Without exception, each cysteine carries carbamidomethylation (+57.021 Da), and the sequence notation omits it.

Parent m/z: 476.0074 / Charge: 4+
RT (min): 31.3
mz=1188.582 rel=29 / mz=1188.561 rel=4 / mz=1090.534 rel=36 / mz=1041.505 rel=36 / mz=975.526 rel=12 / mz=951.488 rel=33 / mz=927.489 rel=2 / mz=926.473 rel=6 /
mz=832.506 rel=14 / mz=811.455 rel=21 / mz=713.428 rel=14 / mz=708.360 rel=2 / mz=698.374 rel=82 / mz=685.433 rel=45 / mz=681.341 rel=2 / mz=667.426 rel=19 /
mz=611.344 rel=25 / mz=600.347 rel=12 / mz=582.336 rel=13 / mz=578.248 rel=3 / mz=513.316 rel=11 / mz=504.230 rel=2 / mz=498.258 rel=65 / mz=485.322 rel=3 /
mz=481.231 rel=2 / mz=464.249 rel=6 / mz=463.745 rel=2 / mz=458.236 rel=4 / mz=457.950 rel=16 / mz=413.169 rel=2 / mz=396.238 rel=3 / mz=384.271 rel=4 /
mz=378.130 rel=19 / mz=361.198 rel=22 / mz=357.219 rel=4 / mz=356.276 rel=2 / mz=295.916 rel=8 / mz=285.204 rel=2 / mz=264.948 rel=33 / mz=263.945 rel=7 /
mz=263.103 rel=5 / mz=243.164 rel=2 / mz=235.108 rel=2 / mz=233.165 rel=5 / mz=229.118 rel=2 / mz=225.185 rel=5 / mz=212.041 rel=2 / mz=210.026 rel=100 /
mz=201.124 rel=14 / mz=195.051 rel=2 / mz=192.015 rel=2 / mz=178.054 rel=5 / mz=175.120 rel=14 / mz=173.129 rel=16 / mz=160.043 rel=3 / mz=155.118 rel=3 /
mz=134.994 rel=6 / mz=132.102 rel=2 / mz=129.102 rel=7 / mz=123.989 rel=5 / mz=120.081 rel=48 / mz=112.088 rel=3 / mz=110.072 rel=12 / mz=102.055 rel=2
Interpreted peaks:
ion	m/z
y1 +R	175.120
y2 +W	361.198
y3 +H	498.258
y4 +L	611.344
y5 +S	698.374
y6 +I	811.455
y7 +D	926.473
y7^2	463.745
y8 +D	1041.505
y9 +F	1188.582
b2 +RK	285.204
b3 +V	384.271
b4 +E	513.316
b5 +S	600.347
b6 +L	713.428
b6^2	357.219
b8 +FD	975.526
y3-17	481.231
y5-17	681.341
b5-18	582.336
a3	356.276
a4	485.322
a6	685.433
internal SL-28	173.129
internal SL	201.124
internal VE	229.118
internal FD-28	235.108
internal FD	263.103
internal FDD	378.130
imm(E)	102.055
imm(H)	110.072
imm(R-17)	112.088
imm(F)	120.081
Ranking: {"RKVESLFDDISLHWR": "near certain"}
Modifications: none
Molecular formula: C86H133N25O24
Intensity explained: 62%
Backbone bonds with an ion: 13 of 14
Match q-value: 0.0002
Neutral mass: 1900.000 Da
Residues the ladder does not order: R1-K2

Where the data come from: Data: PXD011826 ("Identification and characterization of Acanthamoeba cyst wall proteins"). The sample was prepared from Acanthamoeba castellanii str. Neff. Sample details: strain: Neff; material: purified mature cyst walls. Enzyme used for proteolysis: trypsin.